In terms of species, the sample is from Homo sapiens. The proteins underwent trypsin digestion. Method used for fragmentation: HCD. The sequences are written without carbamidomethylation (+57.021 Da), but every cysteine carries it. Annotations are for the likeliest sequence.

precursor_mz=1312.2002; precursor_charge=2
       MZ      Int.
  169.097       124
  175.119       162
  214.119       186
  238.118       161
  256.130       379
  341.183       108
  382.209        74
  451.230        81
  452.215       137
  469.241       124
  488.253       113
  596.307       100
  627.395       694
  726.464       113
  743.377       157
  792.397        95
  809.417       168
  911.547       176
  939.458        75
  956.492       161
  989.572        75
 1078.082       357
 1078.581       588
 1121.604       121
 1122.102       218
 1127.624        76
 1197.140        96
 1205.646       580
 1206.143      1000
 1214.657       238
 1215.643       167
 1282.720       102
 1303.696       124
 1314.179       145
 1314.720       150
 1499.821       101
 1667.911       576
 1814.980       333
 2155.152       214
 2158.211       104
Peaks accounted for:
175.119 y(1) +R
627.395 y(5)
726.464 y(6) +V
911.547 y(8) +GQ
1127.624 y(10) +SE
1214.657 y(11) +S
1499.821 y(14) +SVV
1667.911 y(16) +PA
1814.980 y(17) +F
2155.152 y(21)
1078.082 y(21) 2+
1121.604 y(22) 2+ +S
1205.646 y(24) 2+ +PA
214.119 b(2) +VN
382.209 b(4) +PA
469.241 b(5) +S
809.417 b(9)
956.492 b(10) +F
1197.140 y(24)-NH3 2+
451.230 b(5)-H2O
452.215 b(5)-NH3
792.397 b(9)-NH3
939.458 b(10)-NH3
1303.696 parent-NH3 2+
169.097 int PA
238.118 int PAS-H2O
256.130 int PAS
341.183 int PSGV
488.253 int PSGVF
1078.581 y(21) 2+ iso1
1122.102 y(22) 2+ iso1
1206.143 y(24) 2+ iso1
What it could be:
1) VNPASPSGVFPASVVSSEGQVPNLKR (0.90)
Monoisotopic mass: 2622.3766 Da
Mass error: +3.5 ppm
Bond coverage: 12 of 25